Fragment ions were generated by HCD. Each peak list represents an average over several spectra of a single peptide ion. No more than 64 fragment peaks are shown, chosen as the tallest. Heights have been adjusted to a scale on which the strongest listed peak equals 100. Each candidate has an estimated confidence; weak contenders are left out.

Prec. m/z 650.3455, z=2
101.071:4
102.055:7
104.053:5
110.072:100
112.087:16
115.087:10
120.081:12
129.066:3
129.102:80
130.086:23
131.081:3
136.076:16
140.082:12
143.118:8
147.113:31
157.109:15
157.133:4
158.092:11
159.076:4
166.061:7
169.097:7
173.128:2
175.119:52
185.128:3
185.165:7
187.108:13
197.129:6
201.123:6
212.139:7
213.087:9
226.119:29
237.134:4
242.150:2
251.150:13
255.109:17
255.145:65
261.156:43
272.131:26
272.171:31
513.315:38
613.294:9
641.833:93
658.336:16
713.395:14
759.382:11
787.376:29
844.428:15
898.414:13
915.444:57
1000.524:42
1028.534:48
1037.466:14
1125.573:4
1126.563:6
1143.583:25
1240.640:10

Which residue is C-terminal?
Arginine, symbol R.

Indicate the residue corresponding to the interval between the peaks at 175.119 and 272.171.
Peak-to-peak difference 97.052; matches proline (P), residue mass 97.053.

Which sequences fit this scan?
RDIAMAEAGIPR
ID confidence: 99%

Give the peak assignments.
101.071 -> AG-CO internal, 102.055 -> imm(E), 104.053 -> imm(M), 112.087 -> imm(R-NH3), 129.066 -> AG internal, 157.109 -> y(1)-H2O, 157.133 -> IA-CO internal, 158.092 -> y(1)-NH3, 175.119 -> y(1), 185.128 -> IA internal, 242.150 -> AGI internal, 255.109 -> b(2)-NH3, 255.145 -> y(2)-NH3, 272.171 -> y(2), 513.315 -> y(5), 641.833 -> p-NH3++, 658.336 -> b(6), 713.395 -> y(7), 759.382 -> a(7), 787.376 -> b(7), 844.428 -> y(8), 898.414 -> b(9)-NH3, 915.444 -> b(9), 1125.573 -> b(11), 1126.563 -> y(11)-NH3, 1143.583 -> y(11)

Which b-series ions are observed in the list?
b6, b7, b9 and b11.